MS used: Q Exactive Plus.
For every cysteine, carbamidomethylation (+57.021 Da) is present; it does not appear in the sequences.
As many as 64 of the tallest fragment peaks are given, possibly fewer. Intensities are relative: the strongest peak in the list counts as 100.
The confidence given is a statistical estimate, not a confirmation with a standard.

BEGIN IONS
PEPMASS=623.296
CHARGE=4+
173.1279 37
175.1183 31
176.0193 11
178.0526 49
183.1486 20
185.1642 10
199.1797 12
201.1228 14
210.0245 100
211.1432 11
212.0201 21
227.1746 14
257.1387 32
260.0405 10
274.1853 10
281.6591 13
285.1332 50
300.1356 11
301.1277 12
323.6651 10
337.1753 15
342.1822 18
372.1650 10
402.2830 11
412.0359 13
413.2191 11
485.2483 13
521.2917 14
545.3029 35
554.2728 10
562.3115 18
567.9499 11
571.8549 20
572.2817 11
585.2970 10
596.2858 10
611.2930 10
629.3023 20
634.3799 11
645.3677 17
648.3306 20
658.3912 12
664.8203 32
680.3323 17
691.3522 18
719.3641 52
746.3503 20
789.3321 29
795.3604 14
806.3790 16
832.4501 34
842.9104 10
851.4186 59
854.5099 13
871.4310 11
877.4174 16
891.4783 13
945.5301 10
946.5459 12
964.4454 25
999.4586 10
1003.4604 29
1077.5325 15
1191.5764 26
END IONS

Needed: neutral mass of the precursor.
It is 2489.155 Da, since (m/z − 1.00728) × 4 gives that value.

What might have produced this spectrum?
HFSISGCPLYHNLSADECKVR 99%

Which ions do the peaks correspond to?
[(175.1183, "y1"), (274.1853, "y2"), (402.2830, "y3"), (562.3115, "y4"), (281.6591, "y4(2+)"), (691.3522, "y5"), (806.3790, "y6"), (877.4174, "y7"), (964.4454, "y8"), (1077.5325, "y9"), (1191.5764, "y10"), (596.2858, "y10(2+)"), (664.8203, "y11(2+)"), (746.3503, "y12(2+)"), (851.4186, "y14(2+)"), (567.9499, "y14(3+)"), (1003.4604, "y17(2+)"), (285.1332, "b2"), (372.1650, "b3"), (485.2483, "b4"), (572.2817, "b5"), (629.3023, "b6"), (789.3321, "b7"), (999.4586, "b9"), (337.1753, "y5-H2O(2+)"), (554.2728, "b5-H2O"), (611.2930, "b6-H2O"), (257.1387, "a2"), (173.1279, "int SI-CO"), (183.1486, "int PL-CO"), (201.1228, "int SI"), (211.1432, "int PL"), (301.1277, "int YH")]

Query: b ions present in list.
b2, b3, b4, b5, b6, b7 and b9.